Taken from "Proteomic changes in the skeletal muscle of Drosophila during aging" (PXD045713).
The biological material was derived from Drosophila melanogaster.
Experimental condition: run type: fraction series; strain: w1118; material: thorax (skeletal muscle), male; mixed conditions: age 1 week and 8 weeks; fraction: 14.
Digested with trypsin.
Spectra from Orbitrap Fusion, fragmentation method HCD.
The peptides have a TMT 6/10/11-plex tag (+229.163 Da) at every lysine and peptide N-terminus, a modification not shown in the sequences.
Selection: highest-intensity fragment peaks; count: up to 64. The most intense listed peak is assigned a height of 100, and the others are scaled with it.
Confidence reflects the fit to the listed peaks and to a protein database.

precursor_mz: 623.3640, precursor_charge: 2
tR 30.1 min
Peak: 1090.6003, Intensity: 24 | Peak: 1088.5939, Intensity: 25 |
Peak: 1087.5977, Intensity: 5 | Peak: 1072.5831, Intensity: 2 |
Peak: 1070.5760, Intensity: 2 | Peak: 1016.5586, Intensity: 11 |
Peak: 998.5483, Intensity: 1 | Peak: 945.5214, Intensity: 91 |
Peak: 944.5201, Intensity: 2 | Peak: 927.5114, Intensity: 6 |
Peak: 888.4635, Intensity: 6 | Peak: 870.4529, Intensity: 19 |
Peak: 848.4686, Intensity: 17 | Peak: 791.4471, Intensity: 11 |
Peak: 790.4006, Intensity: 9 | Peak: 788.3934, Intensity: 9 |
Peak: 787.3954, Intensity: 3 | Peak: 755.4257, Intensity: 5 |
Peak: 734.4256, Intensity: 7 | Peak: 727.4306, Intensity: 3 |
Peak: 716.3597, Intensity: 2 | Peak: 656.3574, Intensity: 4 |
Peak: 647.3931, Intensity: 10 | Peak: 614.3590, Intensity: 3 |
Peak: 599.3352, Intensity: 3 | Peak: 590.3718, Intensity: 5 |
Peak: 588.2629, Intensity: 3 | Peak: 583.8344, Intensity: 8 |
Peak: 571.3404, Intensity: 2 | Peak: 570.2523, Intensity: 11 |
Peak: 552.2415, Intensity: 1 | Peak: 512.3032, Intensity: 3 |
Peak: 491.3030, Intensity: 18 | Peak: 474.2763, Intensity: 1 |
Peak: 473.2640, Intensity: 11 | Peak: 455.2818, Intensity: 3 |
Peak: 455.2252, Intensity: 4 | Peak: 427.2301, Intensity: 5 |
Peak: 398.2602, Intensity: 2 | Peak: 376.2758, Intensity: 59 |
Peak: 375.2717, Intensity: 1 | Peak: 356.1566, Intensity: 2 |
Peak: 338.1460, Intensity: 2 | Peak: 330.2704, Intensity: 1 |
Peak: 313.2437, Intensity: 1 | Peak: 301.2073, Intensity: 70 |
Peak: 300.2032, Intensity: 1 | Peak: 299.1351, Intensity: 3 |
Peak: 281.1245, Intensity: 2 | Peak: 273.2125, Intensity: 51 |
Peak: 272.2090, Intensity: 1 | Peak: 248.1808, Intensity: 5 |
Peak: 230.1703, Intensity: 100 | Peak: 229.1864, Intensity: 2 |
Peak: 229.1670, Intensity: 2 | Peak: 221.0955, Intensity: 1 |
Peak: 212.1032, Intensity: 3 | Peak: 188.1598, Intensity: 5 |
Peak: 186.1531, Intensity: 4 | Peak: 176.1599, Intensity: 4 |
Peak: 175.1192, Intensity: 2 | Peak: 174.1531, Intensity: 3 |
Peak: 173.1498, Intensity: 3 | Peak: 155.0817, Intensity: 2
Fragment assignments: y1+ +K (376.2758), y2+ +D (491.3030), y3+ +V (590.3718), y4+ +G (647.3931), y5+ +S (734.4256), y6+ +G (791.4471), y7+ +G (848.4686), y8+ +P (945.5214), y8++ (473.2640), b1+ +A (301.2073), b2+ +P (398.2602), b3+ +G (455.2818), b4+ +G (512.3032), b5+ +S (599.3352), b6+ +G (656.3574), b7+ +V (755.4257), b8+ +D (870.4529), y2-NH3+ (474.2763), y8-H2O+ (927.5114), a1+ (273.2125), a5+ (571.3404), a7+ (727.4306), p-H2O++ (614.3590), internal-PG (155.0817), internal-PGG (212.1032), internal-PGGS (299.1351), internal-PGGSG (356.1566), internal-PGGSGV (455.2252), intact tag (230.1703)
Call: APGGSGVDK
How sure: 0.99
Modified residues: only the fixed ones
Molecular formula: C48[13C]8H94N12[15N]2O17
Monoisotopic mass: 1244.7130 Da
Cleavages seen: 8 of 8
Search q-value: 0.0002
Measured neutral mass: 1244.713 Da
Order not shown by the fragments: none